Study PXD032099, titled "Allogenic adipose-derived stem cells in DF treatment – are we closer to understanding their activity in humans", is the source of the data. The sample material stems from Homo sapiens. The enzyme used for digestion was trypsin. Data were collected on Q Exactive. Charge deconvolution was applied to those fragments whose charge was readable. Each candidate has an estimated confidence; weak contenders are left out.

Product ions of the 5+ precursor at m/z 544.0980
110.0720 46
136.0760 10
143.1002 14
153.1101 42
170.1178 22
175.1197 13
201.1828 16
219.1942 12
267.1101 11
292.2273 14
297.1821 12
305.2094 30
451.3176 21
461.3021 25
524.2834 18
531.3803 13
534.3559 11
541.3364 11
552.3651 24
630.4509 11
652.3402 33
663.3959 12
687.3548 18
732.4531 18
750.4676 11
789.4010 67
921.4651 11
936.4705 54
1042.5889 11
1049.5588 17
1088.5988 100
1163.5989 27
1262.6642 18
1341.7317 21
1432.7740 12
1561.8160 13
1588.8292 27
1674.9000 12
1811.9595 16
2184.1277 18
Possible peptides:
  TK(+304.21)LEEHLEGIVNIFHQYSVR (prob. 99%)
Modified residues: an iTRAQ 8-plex tag on K2
Formula: C116[13C]7H194N33[15N]O35
Theoretical neutral mass: 2715.4651 Da
Error: -4.2 ppm
Explained intensity: 57%
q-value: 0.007
Protein match: Protein S100-A12 (S100A12, P80511)
Organism: Homo sapiens
What each peak is: [(110.0720, "imm H"), (136.0760, "imm Y"), (175.1197, "y1"), (267.1101, "int EH"), (524.2834, "y4"), (534.3559, "b2"), (652.3402, "y5"), (789.4010, "y6"), (936.4705, "y7"), (1042.5889, "b6"), (1049.5588, "y8"), (1088.5988, "b16-17(2+)"), (1163.5989, "y9"), (1262.6642, "y10"), (1341.7317, "b9"), (1432.7740, "y12"), (1561.8160, "y13"), (1674.9000, "y14"), (1811.9595, "y15")]